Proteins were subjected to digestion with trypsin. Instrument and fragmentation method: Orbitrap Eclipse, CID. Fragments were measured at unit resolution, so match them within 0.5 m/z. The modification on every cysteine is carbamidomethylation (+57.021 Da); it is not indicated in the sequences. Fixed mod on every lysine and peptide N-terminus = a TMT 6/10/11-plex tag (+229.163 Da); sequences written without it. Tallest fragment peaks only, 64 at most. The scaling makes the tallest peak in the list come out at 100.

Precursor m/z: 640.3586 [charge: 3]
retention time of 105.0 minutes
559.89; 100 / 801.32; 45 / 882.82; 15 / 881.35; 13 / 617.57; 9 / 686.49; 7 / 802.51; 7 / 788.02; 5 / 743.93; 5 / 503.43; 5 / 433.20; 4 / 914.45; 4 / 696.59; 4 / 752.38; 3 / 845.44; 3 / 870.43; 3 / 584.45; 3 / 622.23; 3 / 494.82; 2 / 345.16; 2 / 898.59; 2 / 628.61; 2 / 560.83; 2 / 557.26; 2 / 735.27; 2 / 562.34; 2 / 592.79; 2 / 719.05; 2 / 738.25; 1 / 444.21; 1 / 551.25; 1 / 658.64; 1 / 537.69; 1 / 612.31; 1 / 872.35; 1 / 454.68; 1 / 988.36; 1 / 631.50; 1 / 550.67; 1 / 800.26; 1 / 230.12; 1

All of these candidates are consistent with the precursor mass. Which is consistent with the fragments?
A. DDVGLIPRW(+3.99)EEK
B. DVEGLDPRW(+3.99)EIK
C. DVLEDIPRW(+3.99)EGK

The peptide is DVLEDIPRW(+3.99)EGK (C). Count the b and y ions that match: 2 for A, 4 for B and 17 for C.

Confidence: 90%
What each peak is:
* 345.16 = b1
* 433.20 = y2
* 503.43 = y6++
* 557.26 = b3
* 559.89 = y7++
* 584.45 = b8++
* 617.57 = y8++
* 686.49 = b4
* 743.93 = b10++
* 752.38 = y4
* 788.02 = y11++
* 801.32 = b5
* 802.51 = b5 13C
* 914.45 = b6